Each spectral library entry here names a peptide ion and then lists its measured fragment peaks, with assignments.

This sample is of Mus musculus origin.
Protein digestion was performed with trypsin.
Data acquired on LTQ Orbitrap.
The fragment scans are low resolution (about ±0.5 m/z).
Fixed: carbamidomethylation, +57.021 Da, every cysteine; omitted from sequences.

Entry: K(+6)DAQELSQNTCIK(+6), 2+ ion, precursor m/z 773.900
(250.19 62) b2
(274.08 77)
(276.24 238)
(414.08 138)
(426.29 100) y3
(480.19 56)
(501.26 71)
(509.78 59)
(527.22 140) y4
(552.38 67)
(560.42 95)
(561.44 70)
(578.21 121) b5
(610.25 55)
(611.38 85)
(623.68 81)
(627.27 55)
(629.49 122)
(641.39 209) y5
(665.30 56)
(673.43 100)
(683.21 294)
(684.45 128)
(690.80 104)
(691.52 236) b6
(698.50 56)
(701.25 698)
(702.32 233)
(719.18 67)
(727.76 142)
(728.57 194)
(737.15 247)
(738.22 117)
(751.49 160)
(752.39 209)
(755.31 999)
(756.27 839)
(757.65 699)
(762.49 115)
(764.58 730) precursor-H2O(2+)
(765.42 341)
(838.25 92) y7-H2O
(839.26 81)
(856.27 743) y7
(857.44 205) y7 13C
(906.51 63) b8
(969.40 540) y8
(970.42 145) y8 13C
(1044.54 81)
(1080.57 78) y9-H2O
(1098.44 355) y9
(1099.51 91) y9 13C
(1121.43 103) b10
(1209.51 76) y10-NH3
(1264.80 69)
(1280.33 78)
(1281.40 89) b11
(1297.64 267) y11
(1298.52 75) y11 13C
(1377.71 58) b12-NH3
(1394.53 165) b12
(1395.67 141) b12 13C
(1412.49 274) y12
(1413.66 132) y12 13C
ID confidence: secure